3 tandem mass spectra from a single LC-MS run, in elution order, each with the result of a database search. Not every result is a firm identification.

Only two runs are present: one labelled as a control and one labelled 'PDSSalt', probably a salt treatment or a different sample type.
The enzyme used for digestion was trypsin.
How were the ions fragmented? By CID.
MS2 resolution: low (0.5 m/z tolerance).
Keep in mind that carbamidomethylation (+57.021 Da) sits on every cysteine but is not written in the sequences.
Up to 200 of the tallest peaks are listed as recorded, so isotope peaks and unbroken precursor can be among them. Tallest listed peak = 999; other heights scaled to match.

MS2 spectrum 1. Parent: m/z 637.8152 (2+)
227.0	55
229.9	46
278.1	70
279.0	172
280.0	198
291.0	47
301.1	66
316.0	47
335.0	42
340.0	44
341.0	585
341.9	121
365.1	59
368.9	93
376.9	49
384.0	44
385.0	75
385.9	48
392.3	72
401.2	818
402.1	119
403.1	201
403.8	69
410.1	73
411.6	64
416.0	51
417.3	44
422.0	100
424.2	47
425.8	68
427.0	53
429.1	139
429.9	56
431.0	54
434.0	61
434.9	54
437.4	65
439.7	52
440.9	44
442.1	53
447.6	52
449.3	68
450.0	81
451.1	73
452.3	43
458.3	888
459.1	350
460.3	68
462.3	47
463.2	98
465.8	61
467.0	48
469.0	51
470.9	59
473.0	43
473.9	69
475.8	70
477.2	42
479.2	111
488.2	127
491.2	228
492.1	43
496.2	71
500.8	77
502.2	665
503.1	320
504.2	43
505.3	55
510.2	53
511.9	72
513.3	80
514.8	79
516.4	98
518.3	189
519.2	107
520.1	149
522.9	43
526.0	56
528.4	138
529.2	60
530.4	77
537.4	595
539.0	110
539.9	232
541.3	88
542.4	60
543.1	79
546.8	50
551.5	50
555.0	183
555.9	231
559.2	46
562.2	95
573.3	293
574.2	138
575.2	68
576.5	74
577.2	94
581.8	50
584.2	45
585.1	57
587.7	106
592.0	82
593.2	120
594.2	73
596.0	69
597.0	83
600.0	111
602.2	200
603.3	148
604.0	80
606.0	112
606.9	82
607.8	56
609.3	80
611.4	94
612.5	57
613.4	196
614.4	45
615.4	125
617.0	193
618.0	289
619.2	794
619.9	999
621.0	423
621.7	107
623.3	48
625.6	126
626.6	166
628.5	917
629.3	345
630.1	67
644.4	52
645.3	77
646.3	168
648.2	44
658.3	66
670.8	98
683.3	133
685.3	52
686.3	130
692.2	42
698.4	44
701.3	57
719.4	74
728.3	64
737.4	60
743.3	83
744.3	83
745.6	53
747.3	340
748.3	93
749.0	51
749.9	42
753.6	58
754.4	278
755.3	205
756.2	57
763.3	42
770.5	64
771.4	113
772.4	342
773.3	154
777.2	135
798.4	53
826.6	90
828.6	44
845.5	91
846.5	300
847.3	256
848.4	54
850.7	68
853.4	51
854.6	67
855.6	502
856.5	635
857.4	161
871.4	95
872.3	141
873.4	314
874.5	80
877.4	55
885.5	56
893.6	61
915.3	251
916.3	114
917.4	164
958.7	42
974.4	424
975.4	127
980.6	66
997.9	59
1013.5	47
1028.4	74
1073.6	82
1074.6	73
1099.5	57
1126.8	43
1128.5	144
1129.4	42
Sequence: EAVQCLATPER selected as M+1
Confidence: 0.99
Other candidates: n/a
Precursor neutral mass: 1273.616 Da (M+1 peak)
Matched peaks: 628.5: prec-H2O(2+) | 401.2: y3 | 502.2: y4 | 537.4: y9(2+) | 974.4: y8 | 772.4: b7 | 873.4: b8 | 846.5: y7 | 573.3: y5 | 773.3: b7 iso1 | 574.2: y5 iso1 | 683.3: b6-H2O | 686.3: y6 | 975.4: y8 iso1 | 402.1: y3 iso1 | 1073.6: y9 | 874.5: b8 iso1 | 1099.5: b10 | 701.3: b6

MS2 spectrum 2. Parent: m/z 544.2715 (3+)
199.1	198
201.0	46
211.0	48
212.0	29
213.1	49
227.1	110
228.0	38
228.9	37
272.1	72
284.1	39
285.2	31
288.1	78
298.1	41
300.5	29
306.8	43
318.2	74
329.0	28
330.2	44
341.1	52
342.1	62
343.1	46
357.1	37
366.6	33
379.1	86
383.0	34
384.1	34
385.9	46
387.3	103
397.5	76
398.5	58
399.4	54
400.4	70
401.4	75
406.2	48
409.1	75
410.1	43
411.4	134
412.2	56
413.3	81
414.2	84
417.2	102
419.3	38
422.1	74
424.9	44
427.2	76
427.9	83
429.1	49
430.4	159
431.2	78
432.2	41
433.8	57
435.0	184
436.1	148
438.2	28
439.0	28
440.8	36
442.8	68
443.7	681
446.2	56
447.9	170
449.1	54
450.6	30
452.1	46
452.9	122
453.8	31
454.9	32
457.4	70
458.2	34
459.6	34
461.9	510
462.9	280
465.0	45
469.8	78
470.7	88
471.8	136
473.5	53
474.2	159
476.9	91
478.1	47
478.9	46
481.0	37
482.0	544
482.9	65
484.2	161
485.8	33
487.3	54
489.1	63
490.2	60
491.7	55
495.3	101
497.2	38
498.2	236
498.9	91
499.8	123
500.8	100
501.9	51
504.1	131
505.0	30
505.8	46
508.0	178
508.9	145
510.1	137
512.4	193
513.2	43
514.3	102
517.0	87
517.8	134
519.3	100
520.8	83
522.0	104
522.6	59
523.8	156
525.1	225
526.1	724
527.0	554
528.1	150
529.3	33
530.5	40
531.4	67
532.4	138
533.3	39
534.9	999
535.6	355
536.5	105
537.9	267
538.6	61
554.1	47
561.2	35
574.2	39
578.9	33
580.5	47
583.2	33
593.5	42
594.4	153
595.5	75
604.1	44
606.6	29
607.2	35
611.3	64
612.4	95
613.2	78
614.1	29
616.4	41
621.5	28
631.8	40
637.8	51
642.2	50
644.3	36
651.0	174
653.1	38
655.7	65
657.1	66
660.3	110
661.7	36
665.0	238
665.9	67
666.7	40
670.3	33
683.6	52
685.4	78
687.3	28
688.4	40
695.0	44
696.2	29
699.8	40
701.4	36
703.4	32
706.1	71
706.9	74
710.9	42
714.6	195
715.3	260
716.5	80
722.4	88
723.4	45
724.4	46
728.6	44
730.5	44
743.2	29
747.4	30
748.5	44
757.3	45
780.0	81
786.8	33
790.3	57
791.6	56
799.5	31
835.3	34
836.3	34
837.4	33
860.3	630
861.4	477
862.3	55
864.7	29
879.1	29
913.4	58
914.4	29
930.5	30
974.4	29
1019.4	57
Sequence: ADDPAHVEAIHGIER selected as M+1
Confidence: 0.70
Other candidates: another sequence or form - 0.30
Precursor neutral mass: 1629.793 Da (M+1 peak)
Matched peaks: 443.7: y12(3+) | 482.0: y13(3+) | 665.0: y12(2+) | 512.4: y9(2+) | 474.2: y4 | 417.2: y3 | 722.4: y13(2+) | 780.0: y14(2+) | 611.3: y5 | 724.4: y6

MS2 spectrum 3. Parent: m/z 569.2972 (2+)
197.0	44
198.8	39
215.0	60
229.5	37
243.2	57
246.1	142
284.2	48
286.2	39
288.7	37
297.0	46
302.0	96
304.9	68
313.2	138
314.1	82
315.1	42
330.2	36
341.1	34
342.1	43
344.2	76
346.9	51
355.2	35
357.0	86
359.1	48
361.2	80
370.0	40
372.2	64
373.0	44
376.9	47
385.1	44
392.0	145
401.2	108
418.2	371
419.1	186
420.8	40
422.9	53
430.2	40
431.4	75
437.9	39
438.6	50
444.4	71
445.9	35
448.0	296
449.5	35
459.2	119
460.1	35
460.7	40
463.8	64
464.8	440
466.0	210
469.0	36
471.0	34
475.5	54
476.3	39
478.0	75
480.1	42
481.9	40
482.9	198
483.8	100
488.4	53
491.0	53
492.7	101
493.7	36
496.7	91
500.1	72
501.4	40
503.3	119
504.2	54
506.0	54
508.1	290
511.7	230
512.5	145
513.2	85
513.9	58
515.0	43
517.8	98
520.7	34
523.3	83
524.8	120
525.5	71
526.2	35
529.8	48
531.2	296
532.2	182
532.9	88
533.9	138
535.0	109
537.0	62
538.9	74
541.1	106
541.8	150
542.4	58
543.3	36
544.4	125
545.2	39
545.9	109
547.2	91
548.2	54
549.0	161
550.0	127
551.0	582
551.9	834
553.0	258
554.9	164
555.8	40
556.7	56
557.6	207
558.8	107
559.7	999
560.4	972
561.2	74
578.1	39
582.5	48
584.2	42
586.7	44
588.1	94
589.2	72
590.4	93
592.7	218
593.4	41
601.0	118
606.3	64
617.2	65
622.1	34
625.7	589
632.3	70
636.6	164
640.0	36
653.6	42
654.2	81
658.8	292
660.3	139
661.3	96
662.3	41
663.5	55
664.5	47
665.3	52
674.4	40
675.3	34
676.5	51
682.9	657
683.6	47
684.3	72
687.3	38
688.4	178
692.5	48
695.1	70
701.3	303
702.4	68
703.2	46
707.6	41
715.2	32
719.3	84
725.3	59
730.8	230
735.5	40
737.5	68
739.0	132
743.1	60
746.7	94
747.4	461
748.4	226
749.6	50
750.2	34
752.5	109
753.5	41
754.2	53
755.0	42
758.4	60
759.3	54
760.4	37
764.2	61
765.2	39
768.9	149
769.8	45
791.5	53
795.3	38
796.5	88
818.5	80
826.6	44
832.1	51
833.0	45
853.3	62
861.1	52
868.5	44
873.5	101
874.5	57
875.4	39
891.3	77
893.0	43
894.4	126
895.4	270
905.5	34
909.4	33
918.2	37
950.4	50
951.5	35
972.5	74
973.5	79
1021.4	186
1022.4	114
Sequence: ELFSELGDVK selected as M+1
Confidence: 0.99
Other candidates: n/a
Precursor neutral mass: 1136.580 Da (M+1 peak)
Matched peaks: 559.7: prec-H2O(2+) | 747.4: y7 | 418.2: y4 | 701.3: b6-H2O | 531.2: y5 | 748.4: y7 iso1 | 246.1: y2 | 660.3: y6 | 894.4: y8 | 459.2: b4-H2O | 401.2: y4-NH3 | 719.3: b6 | 361.2: y3 | 891.3: b8 | 702.4: b6-H2O iso1 | 606.3: b5 | 372.2: b3-H2O | 460.1: b4-H2O iso1